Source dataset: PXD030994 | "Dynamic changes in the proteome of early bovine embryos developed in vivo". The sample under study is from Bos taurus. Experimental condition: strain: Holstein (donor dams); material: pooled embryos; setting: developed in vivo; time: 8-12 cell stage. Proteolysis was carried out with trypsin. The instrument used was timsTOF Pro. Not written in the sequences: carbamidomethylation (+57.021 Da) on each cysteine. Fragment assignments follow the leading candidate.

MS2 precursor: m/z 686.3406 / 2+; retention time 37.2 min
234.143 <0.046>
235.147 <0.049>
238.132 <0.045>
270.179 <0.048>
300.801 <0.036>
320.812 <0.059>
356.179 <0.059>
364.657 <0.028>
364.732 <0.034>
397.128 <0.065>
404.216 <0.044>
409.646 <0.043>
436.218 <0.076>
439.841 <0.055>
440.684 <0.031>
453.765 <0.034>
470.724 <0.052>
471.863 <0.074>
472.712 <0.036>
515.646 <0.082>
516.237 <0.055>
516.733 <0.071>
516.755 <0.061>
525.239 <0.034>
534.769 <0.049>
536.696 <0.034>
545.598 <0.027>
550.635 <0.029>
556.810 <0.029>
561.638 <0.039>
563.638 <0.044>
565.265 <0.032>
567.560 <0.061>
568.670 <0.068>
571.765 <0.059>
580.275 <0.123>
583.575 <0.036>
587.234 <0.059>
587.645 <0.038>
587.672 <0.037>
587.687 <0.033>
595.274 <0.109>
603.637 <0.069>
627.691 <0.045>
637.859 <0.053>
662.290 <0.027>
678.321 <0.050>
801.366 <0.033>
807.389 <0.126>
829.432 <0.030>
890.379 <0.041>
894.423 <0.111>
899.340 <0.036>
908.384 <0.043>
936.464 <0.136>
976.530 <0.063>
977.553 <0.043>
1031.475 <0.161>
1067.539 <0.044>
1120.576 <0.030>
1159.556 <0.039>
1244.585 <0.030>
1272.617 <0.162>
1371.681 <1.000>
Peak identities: y2 at 234.143, b3 at 270.179, b8++ at 404.216, y4 at 436.218, y9++ at 516.237, y5 at 565.265, y11-NH3++ at 571.765, y11++ at 580.275, y7 at 807.389, y8 at 894.423, b9 at 936.464, y9 at 1031.475, b10 at 1067.539, y11 at 1159.556, y12 at 1272.617, precursor at 1371.681
Peptide: VLGAHSLEEMASK
P(correct): 90%
Formula: C58H98N16O20S | Calculated mass: 1370.6864 Da | Precursor error: -14.4 ppm | Intensity explained: 50% | Backbone bonds with an ion: 10 of 12 | From protein: 6-phosphogluconate dehydrogenase, decarboxylating (PGD, A0A3S5ZPM3) | Residues: 128-140